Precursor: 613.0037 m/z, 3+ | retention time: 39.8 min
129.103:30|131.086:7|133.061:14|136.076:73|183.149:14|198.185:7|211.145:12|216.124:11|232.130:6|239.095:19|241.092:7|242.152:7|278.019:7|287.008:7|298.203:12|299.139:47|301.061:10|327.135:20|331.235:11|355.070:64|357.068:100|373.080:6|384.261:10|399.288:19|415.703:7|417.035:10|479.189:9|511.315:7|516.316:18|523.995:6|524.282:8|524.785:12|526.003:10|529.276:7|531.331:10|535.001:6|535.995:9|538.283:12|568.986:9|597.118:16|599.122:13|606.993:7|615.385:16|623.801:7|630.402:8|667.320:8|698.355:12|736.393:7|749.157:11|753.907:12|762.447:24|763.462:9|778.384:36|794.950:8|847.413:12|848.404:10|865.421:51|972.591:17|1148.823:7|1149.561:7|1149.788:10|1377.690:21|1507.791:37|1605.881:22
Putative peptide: YDRNTKSPLFVGKVVN 0.99
Modifications: none | Chemical formula: C83H133N23O24 | Calculated mass: 1835.9894 Da | Mass error: -0.1 ppm | Organism: Bos taurus | Neutral mass: 1835.989 Da
Ion assignments:
129.103:30 unknown|131.086:7 unknown|133.061:14 y1|136.076:73 imm(Y)|183.149:14 unknown|198.185:7 unknown|211.145:12 unknown|216.124:11 unknown|232.130:6 y2|239.095:19 unknown|241.092:7 unknown|242.152:7 unknown|278.019:7 unknown|287.008:7 unknown|298.203:12 unknown|299.139:47 unknown|301.061:10 unknown|327.135:20 unknown|331.235:11 unknown|355.070:64 unknown|357.068:100 unknown|373.080:6 unknown|384.261:10 internal VGKV|399.288:19 unknown|415.703:7 unknown|417.035:10 unknown|479.189:9 unknown|511.315:7 unknown|516.316:18 y5|523.995:6 unknown|524.282:8 unknown|524.785:12 unknown|526.003:10 unknown|529.276:7 b9-H2O^2+|531.331:10 unknown|535.001:6 unknown|535.995:9 unknown|538.283:12 b9^2+|568.986:9 unknown|597.118:16 unknown|599.122:13 unknown|606.993:7 unknown|615.385:16 y6|623.801:7 unknown|630.402:8 unknown|667.320:8 unknown|698.355:12 unknown|736.393:7 unknown|749.157:11 unknown|753.907:12 b13^2+|762.447:24 y7|763.462:9 unknown|778.384:36 b6|794.950:8 unknown|847.413:12 b7-H2O|848.404:10 unknown|865.421:51 b7|972.591:17 y9|1148.823:7 unknown|1149.561:7 unknown|1149.788:10 unknown|1377.690:21 unknown|1507.791:37 unknown|1605.881:22 b14

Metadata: Biological source: Homo sapiens. Cell pellets lysed in IGEPAL buffer; serial immunoaffinity capture (BB7.2 then W6/32); acid elution, 5 kDa filter, C18 desalting, iRT spike; nanoLC-MS/MS on Q Exactive Plus, DDA, HCD. Digestion: none; peptides measured without protease treatment.